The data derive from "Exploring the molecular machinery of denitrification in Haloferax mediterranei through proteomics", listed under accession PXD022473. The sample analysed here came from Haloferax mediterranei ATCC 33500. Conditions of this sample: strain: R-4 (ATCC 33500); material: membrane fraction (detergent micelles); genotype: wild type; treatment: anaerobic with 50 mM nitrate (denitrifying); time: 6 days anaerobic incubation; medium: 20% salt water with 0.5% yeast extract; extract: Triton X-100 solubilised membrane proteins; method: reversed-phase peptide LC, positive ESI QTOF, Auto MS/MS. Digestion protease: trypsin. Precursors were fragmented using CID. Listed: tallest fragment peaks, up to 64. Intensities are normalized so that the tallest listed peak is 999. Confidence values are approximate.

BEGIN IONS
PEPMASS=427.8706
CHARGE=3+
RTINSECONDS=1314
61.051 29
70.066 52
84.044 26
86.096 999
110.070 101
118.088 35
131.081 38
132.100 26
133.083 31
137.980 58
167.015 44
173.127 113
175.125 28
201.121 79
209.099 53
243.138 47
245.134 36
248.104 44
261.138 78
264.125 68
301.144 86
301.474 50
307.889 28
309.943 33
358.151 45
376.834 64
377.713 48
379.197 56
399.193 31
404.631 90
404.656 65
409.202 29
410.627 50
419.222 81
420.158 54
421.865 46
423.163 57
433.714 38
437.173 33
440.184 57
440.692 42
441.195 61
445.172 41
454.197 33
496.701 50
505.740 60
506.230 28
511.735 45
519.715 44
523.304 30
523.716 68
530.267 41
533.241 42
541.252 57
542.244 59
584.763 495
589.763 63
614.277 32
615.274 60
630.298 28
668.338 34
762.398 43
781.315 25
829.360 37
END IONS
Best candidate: ISAHGTTESHEL
Chance of being right: 98%
Runners-up: n/a
Formula: C53H84N16O21; Monoisotopic mass: 1280.5997 Da; Precursor mass error: -7.6 ppm; Intensity explained: 47%; Bonds covered: 6 of 11; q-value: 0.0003; Observed mass: 1280.590 Da; Residues the ladder does not order: H4-T7, S9-E11
Annotated peaks: 84.044 Imm-E-H2O, 86.096 Imm-L/I, 110.070 Imm-H, 132.100 y1, 173.127 a2, 201.121 b2, 243.138 y2-H2O, 399.193 b8^2, 421.865 prec-H2O^3, 505.740 y9^2, 541.252 y10^2, 584.763 y11^2, 614.277 y5, 668.338 b7